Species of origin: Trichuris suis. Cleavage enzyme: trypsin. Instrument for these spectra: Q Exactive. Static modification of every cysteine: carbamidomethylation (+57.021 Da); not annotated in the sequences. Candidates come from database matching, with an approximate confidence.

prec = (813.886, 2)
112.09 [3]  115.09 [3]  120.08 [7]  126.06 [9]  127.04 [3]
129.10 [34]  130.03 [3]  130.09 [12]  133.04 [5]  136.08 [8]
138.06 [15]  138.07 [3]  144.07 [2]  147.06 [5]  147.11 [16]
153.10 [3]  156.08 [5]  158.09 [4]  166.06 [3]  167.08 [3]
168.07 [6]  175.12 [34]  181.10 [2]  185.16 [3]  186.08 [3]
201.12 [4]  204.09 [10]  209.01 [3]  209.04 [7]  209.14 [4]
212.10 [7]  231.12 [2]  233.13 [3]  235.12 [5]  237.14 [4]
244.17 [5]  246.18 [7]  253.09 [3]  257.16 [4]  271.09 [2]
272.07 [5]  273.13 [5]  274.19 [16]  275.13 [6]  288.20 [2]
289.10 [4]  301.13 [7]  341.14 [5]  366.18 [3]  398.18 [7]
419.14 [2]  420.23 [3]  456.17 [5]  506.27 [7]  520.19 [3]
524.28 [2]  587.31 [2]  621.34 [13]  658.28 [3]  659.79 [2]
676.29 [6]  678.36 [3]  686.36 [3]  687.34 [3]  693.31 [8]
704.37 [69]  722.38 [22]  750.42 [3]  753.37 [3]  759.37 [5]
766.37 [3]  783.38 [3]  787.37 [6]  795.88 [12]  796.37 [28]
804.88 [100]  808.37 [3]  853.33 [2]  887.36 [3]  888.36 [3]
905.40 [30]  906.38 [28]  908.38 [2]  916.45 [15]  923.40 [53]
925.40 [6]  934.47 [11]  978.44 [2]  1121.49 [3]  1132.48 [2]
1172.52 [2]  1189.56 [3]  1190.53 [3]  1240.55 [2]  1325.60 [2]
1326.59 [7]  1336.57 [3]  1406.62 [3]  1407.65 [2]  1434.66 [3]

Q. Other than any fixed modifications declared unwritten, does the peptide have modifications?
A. Negative.

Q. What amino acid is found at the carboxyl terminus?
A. Arginine, R.

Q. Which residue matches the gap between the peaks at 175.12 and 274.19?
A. Difference 99.07, in line with valine (V) (residue mass 99.07).

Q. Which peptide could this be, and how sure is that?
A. QCFTRPDTPSYVR (prob. 0.99)

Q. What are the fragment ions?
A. {"112.09": "imm(R-NH3)", "120.08": "imm(F)", "133.04": "imm(C(cam))", "136.08": "imm(Y)", "158.09": "y1-NH3", "175.12": "y1", "257.16": "y2-NH3", "271.09": "b2-H2O", "272.07": "b2-NH3", "274.19": "y2", "289.10": "b2", "419.14": "b3-NH3", "420.23": "y3-NH3", "506.27": "y4-H2O", "520.19": "b4-NH3", "524.28": "y4", "587.31": "y10-H2O++", "621.34": "y5", "676.29": "b5-NH3", "693.31": "b5", "704.37": "y6-H2O", "722.38": "y6", "804.88": "parent-H2O++", "888.36": "b7-NH3", "905.40": "b7", "916.45": "y8-H2O", "934.47": "y8", "1172.52": "b10-H2O", "1190.53": "b10", "1336.57": "b11-NH3", "1434.66": "b12-H2O"}

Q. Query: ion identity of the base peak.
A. m/z 804.88 corresponds to parent-H2O++, i.e. the whole peptide after loss of water.

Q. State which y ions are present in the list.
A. y1, y2, y4, y5, y6 and y8.

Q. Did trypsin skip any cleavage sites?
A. No, none.